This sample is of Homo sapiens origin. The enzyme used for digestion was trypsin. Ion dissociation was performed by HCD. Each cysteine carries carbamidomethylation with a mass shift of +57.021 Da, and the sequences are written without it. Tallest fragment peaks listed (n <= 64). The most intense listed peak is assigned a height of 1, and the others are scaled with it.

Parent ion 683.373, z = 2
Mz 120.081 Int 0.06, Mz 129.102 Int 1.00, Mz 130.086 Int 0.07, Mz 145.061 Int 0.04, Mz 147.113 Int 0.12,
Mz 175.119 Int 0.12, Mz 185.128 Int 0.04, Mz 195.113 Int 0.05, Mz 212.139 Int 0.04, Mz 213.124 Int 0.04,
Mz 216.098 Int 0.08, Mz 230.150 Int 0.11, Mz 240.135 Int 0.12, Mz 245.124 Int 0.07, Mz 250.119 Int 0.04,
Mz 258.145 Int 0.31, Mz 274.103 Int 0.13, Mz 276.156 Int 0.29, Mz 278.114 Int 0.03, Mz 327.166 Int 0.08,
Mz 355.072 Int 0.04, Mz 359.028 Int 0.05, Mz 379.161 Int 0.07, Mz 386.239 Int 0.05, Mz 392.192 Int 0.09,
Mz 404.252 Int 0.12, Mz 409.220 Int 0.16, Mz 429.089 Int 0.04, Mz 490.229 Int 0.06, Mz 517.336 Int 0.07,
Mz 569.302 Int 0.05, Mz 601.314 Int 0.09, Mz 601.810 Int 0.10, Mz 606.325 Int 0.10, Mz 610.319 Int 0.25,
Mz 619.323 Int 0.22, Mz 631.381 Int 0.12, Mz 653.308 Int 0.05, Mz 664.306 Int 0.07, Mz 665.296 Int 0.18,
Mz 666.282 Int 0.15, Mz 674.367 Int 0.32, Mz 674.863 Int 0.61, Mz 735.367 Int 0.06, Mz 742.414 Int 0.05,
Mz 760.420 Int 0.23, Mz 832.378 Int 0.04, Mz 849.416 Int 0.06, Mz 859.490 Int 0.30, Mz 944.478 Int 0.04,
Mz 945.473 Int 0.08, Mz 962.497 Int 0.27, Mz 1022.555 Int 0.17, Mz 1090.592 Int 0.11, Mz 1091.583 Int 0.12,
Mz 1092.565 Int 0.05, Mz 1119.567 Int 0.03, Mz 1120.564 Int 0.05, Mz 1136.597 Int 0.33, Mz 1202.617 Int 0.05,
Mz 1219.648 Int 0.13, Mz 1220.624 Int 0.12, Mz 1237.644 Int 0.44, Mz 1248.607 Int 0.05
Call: KTNYVENLKEK 0.99
Modified residues: none
Formula: C60H100N16O20
Monoisotopic mass: 1364.7300 Da
Cleavages seen: 10 of 10
Protein: Outer dynein arm-docking complex subunit 4 (ODAD4, Q96NG3)
Organism: Homo sapiens
Precursor neutral mass: 1364.731 Da
Residues whose order the peaks leave open: none
Fragment annotation: y_1-H2O = 129.102; y_1-NH3 = 130.086; y_1 = 147.113; b_2-H2O = 212.139; b_2-NH3 = 213.124; internal-TN = 216.098; b_2 = 230.150; internal-NY-CO = 250.119; y_2-H2O = 258.145; y_2 = 276.156; internal-NY = 278.114; b_3-NH3 = 327.166; internal-TNY = 379.161; y_3-H2O = 386.239; y_3 = 404.252; b_4-NH3 = 490.229; y_4 = 517.336; b_10-H2O^2 = 601.314; b_10-NH3^2 = 601.810; b_5 = 606.325; b_10^2 = 610.319; y_10^2 = 619.323; y_5 = 631.381; precursor-H2O^2 = 674.367; precursor-NH3^2 = 674.863; b_6 = 735.367; y_6-H2O = 742.414; y_6 = 760.420; b_7-NH3 = 832.378; b_7 = 849.416; y_7 = 859.490; b_8-H2O = 944.478; b_8-NH3 = 945.473; b_8 = 962.497; y_8 = 1022.555; b_9 = 1090.592; y_9-NH3 = 1119.567; y_9 = 1136.597; b_10-NH3 = 1202.617; y_10-NH3 = 1220.624; y_10 = 1237.644